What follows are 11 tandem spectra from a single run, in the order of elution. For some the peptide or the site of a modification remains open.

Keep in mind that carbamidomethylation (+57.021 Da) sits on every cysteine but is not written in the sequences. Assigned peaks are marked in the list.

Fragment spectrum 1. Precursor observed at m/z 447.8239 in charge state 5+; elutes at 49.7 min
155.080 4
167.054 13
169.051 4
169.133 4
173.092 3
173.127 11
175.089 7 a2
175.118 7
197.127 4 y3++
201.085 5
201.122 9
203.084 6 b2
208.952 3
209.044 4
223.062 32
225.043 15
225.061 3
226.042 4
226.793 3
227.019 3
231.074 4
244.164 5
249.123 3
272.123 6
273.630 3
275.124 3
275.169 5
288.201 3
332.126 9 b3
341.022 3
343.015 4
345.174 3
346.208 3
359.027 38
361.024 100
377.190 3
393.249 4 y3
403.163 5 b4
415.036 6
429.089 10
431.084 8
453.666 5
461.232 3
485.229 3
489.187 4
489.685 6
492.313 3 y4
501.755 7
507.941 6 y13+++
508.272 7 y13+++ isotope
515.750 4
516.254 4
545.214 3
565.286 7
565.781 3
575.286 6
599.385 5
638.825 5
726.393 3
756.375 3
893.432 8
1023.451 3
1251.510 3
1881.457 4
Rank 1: MAEAYFGYRPPANHHVFVK selected as M+1 (0.75); or something else (0.25)
Precursor neutral mass: 2234.083 Da (M+1 peak)

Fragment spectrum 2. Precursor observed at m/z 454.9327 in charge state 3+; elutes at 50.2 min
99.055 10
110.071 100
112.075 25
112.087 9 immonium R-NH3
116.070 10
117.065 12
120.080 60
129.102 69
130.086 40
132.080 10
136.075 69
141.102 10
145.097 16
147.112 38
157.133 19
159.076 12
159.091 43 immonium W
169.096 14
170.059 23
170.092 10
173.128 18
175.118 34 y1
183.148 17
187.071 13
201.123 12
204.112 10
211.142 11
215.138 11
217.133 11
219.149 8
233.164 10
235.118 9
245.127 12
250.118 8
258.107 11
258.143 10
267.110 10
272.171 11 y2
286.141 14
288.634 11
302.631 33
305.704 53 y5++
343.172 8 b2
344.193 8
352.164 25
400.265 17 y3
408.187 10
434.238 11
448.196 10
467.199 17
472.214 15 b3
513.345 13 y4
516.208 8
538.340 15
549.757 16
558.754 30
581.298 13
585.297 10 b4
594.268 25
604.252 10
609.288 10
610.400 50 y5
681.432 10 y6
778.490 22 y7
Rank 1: WK[Formyl]ELPAPIKPR (0.70); or [Formyl]-WKELPAPIKPR (0.20)
Protein: Putative Nitrite oxidoreductase, cytochrome c containing membrane subunit (NITMOv2_3640, A0A0K2GHE3)
Species: Nitrospira moscoviensis
Precursor neutral mass: 1361.776 Da

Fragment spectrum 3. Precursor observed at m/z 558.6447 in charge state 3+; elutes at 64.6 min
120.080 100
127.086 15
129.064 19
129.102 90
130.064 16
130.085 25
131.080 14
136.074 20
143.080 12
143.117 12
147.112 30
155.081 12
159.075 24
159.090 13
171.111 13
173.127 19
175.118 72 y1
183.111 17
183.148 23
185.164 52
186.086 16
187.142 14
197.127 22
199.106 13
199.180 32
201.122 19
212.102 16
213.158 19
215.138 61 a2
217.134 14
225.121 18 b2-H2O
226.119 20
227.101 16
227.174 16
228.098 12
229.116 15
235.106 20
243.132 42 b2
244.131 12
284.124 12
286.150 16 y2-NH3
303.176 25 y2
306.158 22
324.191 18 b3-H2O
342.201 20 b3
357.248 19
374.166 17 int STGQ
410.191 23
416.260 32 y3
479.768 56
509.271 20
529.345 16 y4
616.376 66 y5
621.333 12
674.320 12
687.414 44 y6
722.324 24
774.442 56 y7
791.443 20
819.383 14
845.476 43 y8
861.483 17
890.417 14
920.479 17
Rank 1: ELVLSTGQASASLIQR selected as M+1 (0.99)
Theoretical neutral mass: 1671.9155 Da
Protein: DNA translocase FtsK 2 (ftsK, A0A0K2G7I9)
Species: Nitrospira moscoviensis
Precursor neutral mass: 1672.912 Da (M+1 peak)

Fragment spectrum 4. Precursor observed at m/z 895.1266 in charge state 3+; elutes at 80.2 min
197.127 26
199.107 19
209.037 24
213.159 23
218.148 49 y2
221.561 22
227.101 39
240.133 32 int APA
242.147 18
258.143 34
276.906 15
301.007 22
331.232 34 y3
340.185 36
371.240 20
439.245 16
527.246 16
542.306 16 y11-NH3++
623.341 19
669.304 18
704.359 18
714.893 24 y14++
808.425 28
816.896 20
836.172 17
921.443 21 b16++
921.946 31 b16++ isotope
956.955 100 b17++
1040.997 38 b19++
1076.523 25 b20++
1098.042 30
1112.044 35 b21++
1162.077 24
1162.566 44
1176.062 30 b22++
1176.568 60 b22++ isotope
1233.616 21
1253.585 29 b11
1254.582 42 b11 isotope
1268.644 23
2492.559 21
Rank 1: YRLEAEGATFDGRDLFAPAAAQLAK selected as M+2 (0.90)
Theoretical neutral mass: 2680.3609 Da
Protein: Adenosyl-chloride synthase (NITMOv2_3319, A0A0K2GGF8)
Species: Nitrospira moscoviensis
Precursor neutral mass: 2682.358 Da (M+2 peak)

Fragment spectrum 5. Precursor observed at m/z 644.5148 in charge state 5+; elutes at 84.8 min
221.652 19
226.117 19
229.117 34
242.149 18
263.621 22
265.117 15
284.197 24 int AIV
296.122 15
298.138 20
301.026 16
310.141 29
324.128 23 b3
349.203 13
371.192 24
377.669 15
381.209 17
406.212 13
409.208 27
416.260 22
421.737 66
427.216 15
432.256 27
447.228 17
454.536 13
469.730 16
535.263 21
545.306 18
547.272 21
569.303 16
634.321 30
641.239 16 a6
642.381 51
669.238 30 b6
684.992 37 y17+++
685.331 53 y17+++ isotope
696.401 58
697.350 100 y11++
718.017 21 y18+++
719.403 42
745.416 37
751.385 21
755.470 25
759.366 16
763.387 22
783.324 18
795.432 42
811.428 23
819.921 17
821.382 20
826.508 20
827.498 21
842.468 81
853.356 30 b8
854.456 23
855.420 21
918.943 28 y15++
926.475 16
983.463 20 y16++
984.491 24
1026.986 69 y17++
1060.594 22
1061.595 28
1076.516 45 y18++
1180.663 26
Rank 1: GEHQGCIAIVVSEEAKDYRPEMTWLAAR selected as M+2 (0.90)
Theoretical neutral mass: 3215.5492 Da
Protein: Glutathionylspermidine synthase pre-ATP-grasp-like domain-containing protein (NITMOv2_4077, A0A0K2GHR0)
Species: Nitrospira moscoviensis
Precursor neutral mass: 3217.538 Da (M+2 peak)

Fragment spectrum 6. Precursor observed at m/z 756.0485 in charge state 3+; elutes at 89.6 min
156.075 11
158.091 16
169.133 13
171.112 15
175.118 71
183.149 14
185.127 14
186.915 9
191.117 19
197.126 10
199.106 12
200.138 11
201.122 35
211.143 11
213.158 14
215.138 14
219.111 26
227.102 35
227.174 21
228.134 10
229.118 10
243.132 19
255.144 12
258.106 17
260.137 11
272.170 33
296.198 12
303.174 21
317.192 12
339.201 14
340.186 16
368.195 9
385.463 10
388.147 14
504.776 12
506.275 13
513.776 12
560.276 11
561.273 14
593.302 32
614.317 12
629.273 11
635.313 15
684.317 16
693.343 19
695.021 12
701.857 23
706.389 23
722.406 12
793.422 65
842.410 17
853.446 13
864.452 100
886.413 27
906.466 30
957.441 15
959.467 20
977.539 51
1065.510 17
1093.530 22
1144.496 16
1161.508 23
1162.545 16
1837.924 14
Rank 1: no reliable match
Precursor neutral mass: 2265.124 Da

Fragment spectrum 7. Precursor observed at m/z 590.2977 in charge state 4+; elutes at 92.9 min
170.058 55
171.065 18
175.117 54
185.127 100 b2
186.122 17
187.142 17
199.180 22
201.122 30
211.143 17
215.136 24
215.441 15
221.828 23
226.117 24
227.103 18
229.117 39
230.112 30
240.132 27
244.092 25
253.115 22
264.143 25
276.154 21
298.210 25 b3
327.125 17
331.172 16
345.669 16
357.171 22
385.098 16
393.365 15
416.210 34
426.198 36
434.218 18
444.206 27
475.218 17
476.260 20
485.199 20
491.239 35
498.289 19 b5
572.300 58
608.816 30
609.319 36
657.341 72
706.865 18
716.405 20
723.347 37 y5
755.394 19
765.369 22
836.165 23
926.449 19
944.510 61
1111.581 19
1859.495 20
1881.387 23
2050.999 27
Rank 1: ALLAEKPQSGDYFTLDQFWK selected as M+1 (0.60); or something else (0.40)
Precursor neutral mass: 2357.162 Da (M+1 peak)

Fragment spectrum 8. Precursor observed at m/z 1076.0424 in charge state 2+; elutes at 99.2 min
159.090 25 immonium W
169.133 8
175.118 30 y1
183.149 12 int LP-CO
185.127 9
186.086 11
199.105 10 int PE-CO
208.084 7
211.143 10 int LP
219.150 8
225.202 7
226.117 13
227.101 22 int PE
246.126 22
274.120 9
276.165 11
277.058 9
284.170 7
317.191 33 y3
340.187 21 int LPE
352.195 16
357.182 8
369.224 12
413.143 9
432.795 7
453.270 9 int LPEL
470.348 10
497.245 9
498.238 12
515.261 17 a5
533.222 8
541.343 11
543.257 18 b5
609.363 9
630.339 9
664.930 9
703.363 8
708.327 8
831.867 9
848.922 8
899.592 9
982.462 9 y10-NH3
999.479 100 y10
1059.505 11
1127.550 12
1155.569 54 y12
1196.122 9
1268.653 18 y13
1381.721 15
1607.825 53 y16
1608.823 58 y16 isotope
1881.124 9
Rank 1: WGEGLPELLGVPAEQAADAAR selected as M+1 (0.90)
Theoretical neutral mass: 2149.0804 Da
Protein: histidine kinase (NITMOv2_3271, A0A0K2GFN3)
Species: Nitrospira moscoviensis
Precursor neutral mass: 2150.070 Da (M+1 peak)

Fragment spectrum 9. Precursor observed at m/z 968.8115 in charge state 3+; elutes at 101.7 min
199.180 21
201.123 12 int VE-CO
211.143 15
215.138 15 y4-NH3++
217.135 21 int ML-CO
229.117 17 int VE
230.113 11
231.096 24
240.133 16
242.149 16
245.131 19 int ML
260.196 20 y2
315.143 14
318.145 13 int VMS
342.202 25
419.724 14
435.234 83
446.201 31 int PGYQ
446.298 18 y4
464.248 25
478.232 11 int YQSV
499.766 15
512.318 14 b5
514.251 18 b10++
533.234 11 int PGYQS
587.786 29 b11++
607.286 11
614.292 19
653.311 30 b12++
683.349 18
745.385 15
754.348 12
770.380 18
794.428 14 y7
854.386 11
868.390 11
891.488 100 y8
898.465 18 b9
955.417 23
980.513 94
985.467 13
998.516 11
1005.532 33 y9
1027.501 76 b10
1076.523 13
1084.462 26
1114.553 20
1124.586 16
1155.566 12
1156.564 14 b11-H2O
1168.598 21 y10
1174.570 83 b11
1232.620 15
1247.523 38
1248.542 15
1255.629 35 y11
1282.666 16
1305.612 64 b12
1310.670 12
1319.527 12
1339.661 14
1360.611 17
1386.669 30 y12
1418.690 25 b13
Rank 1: KGQVVEAADEFMLVMSYNPGYQSVLK selected as M+1 (0.99)
Theoretical neutral mass: 2902.4245 Da
Protein: Protein CbbQ (cbbQ, A0A0K2GIM7)
Species: Nitrospira moscoviensis
Precursor neutral mass: 2903.413 Da (M+1 peak)

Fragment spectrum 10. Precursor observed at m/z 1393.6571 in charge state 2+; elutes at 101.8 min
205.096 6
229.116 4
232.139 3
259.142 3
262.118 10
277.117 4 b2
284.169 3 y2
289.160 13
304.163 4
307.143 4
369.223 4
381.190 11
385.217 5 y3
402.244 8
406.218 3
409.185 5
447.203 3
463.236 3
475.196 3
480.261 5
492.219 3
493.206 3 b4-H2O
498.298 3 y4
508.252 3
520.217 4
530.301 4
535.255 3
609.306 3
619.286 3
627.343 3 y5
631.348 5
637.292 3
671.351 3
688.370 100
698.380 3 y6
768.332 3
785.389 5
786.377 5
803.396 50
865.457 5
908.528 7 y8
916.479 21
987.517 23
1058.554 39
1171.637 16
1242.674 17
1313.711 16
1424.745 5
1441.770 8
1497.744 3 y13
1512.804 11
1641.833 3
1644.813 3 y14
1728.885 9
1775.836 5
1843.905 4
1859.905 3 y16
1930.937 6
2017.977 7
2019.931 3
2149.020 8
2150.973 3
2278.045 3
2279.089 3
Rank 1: EFFSSSQLSQFMDQTNPLAEITHK selected as M+1 (0.90)
Theoretical neutral mass: 2784.3065 Da
Protein: DNA-directed RNA polymerase subunit beta (rpoB, A0A0K2GAJ6)
Species: Nitrospira moscoviensis
Precursor neutral mass: 2785.300 Da (M+1 peak)

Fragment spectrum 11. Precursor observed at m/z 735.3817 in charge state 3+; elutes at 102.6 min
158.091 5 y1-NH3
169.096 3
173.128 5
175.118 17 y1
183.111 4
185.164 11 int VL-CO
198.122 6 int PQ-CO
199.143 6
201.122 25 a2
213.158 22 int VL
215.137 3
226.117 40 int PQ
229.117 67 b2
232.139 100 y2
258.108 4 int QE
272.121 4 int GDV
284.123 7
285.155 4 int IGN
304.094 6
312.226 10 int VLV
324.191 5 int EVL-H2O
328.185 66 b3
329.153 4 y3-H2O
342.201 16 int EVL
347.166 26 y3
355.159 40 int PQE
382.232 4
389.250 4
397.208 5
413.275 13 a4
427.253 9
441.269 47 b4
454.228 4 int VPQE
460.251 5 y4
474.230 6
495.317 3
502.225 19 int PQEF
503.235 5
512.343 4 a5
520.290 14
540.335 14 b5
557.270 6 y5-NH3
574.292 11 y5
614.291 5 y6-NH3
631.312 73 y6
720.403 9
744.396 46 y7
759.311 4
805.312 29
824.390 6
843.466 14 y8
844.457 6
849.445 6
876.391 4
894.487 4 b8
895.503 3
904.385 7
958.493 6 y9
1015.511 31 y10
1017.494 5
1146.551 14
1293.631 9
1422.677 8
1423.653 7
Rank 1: VEVLVPQEFM[Oxidation]GDVIGNLN[Deamidated]GR selected as M+1 (0.50); or something else (0.50)
Precursor neutral mass: 2203.123 Da (M+1 peak)

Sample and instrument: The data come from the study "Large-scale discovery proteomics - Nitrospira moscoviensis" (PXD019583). Origin (species): Nitrospira moscoviensis. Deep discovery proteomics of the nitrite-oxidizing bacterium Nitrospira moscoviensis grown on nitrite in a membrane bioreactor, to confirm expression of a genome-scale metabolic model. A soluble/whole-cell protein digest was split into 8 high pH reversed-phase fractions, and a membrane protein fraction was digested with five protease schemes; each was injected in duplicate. The sample: run type: fraction series; strain: M-1; genome: NZ_CP011801.1; material: cells; medium: NOB mineral salts medium with nitrite; setting: membrane bioreactor, steady state; extract: soluble protein fraction, high pH reversed-phase fractionated; fraction: high pH fraction 6. The peptides come from proteins digested with trypsin. Spectra were acquired on Q Exactive.